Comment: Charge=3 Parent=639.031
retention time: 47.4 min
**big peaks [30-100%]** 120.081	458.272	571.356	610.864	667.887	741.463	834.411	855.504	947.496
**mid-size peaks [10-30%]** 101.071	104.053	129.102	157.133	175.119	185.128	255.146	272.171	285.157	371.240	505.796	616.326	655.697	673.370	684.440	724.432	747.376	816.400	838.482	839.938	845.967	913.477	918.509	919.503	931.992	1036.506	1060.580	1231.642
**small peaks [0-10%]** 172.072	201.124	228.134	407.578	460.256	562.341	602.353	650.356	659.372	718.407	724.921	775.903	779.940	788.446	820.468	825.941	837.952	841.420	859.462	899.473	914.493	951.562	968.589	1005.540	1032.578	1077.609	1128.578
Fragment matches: y1 175.12; y2 272.17; y3 371.24; y4 458.27; y5 571.36; y6 684.44; y7 741.46; y8 855.50; y9 968.59; b7 747.38; b8 834.41; b9 947.50; b10 1060.58; b12 1231.64; b12 2+ 616.33; y2-NH3 255.15; y7-NH3 724.43; y8-NH3 838.48; y9-NH3 951.56; y15-H2O 2+ 820.47; b8-H2O 816.40; a9 919.50; a10 1032.58; int. NG 172.07; int. SL 201.12; int. LN 228.13; int. LNG 285.16; imm F 120.08
Putative IDs:
1) ASVDRAFSLLNGLLSVPR	0.99
Mods: none
Elemental formula: C85H143N25O25
Calculated mass: 1914.0687 Da
Explained intensity: 62%
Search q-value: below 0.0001
Observed mass: 1914.071 Da
Order not shown by the fragments: A1-F7

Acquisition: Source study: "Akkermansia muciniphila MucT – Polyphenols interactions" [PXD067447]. The biological material was derived from Akkermansia muciniphila ATCC BAA-835. Sample details: strain: MucT (ATCC BAA-835); material: cells; medium: basal medium; treatment: vehicle control; time: 21 h. The digesting enzyme was trypsin. Instrument: Orbitrap Exploris 480, HCD.